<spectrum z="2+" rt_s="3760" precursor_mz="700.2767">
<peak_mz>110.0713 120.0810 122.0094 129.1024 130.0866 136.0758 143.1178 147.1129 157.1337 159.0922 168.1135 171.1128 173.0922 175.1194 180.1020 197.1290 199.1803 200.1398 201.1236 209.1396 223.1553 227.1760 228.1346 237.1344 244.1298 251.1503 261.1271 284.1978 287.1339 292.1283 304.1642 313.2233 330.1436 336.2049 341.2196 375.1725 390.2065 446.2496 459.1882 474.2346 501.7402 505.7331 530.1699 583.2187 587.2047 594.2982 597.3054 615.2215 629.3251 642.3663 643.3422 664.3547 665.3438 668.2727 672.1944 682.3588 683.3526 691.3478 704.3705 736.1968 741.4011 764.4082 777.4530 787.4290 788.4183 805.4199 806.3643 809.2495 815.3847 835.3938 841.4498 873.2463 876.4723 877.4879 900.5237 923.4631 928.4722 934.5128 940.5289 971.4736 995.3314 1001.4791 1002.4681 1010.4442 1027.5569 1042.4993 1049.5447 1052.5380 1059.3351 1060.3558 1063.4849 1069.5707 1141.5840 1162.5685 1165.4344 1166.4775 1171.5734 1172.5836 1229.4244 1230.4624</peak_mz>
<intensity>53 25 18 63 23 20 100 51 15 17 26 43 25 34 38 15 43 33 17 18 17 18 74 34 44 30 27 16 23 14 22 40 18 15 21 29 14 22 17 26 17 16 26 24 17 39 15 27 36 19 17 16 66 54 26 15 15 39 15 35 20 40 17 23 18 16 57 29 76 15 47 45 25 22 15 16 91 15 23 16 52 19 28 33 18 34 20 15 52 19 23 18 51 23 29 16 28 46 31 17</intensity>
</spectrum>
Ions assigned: 147.1129 is y(1), 530.1699 is y(4), 587.2047 is y(5), 736.1968 is y(6), 873.2463 is y(7), 1059.3351 is y(8), 1229.4244 is y(10), 615.2215 is y(10)^2, 171.1128 is b(2), 228.1346 is b(3), 341.2196 is b(4), 664.3547 is b(6), 129.1024 is y(1)-H2O, 130.0866 is y(1)-NH3, 672.1944 is y(6)-CH4SO, 995.3314 is y(8)-CH4SO, 1165.4344 is y(10)-CH4SO, 143.1178 is a(2), 200.1398 is a(3), 313.2233 is a(4), 668.2727 is precursor-CH4SO^2, 110.0713 is Imm-H, 159.0922 is Imm-W
Possible peptides:
1) AVGIWHC[+45.9877]GSC[+45.9877]M[+15.9949]K, probability 0.99
Mods: methylthio (MMTS) blocking on C7, methylthio (MMTS) blocking on C10 and oxidation on M11
Cleavages seen: 8 of 11
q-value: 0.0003

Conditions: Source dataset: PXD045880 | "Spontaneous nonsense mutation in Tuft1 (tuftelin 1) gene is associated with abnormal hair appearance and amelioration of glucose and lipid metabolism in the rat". The sample analysed here came from Rattus norvegicus. Recorded for this sample: strain: BXH6 recombinant inbred; material: liver; genotype: Tuft1 nonsense mutant. Proteins were digested with trypsin. How were the spectra acquired? On Orbitrap Exploris 480, using HCD.